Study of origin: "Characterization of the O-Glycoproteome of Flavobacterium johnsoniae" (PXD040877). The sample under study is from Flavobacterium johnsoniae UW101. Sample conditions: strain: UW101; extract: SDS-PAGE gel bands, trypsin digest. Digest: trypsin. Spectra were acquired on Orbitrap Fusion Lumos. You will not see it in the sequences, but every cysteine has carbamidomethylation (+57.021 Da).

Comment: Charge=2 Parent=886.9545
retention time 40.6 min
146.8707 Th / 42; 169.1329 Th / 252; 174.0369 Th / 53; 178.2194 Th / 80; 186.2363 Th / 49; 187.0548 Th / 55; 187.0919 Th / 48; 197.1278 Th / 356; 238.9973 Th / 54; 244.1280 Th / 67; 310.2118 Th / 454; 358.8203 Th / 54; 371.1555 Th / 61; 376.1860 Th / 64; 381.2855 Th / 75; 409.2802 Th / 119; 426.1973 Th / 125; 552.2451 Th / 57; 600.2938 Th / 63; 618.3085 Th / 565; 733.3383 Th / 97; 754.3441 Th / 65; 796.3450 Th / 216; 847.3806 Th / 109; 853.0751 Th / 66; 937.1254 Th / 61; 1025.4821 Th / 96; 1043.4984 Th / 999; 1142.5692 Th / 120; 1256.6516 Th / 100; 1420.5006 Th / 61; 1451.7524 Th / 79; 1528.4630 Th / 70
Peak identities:
y6: 618.3085
y7: 733.3383
y8: 847.3806
y10: 1043.4984
y11: 1142.5692
y6-18: 600.2938
y10-18: 1025.4821
internal-PV-28: 169.1329
internal-PV: 197.1278
internal-PVL: 310.2118
internal-DPTG: 371.1555
internal-PVLV: 409.2802
internal-PVND: 426.1973
Best candidate: TGYPVLVPVNDPTGDTK
How sure: 90%
Close rivals: none
Mods: none | Formula: C79H125N19O27 | Calculated mass: 1771.8992 Da | Precursor error: -2.7 ppm | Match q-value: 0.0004 | Source protein: RagB/SusD domain protein (Fjoh_2712, A5FGD1) | Order not shown by the fragments: T1-L6, P8-V9, P12-K17